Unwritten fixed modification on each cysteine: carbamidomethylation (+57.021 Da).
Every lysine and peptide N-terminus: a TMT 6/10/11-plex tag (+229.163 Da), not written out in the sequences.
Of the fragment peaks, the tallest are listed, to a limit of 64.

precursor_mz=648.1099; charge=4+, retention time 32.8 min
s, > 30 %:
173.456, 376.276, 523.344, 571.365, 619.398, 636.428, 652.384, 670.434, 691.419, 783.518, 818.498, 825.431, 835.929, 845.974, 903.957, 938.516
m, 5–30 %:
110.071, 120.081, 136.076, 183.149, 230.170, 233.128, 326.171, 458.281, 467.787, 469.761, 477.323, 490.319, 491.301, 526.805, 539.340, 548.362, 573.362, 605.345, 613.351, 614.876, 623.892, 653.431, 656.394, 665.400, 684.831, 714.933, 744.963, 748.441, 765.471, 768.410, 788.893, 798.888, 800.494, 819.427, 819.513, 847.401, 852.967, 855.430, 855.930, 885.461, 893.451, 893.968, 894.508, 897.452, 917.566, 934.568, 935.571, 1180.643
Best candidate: DILVLPLDLTDTGSHEAATK plus a sodium ion in place of a proton (+21.982 Da), site not determined - 0.90
Protein's organism: Homo sapiens
Neutral mass: 2588.410 Da
Marked peaks: {"H immonium": 110.071, "tag ion": 230.170, "PLD internal": 326.171, "y(1)": 376.276, "b(2)": 458.281, "y(2)": 477.323, "y(3)": 548.362, "b(3)": 571.365, "y(4)": 619.398, "b(4)": 670.434, "y(11) 2+": 684.831, "y(5)": 748.441, "b(5)": 783.518, "y(13) 2+": 798.888, "y(14) 2+": 855.430, "y(14) 2+ isotope": 855.930, "y(15) 2+": 903.957}

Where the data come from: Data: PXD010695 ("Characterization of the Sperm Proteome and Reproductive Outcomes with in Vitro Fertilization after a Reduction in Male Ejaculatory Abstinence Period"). The sample was prepared from Homo sapiens. Conditions of this sample: material: sperm from semen; clinical group: normal. The digesting enzyme was trypsin. Instrument: Orbitrap Fusion; fragmentation: HCD.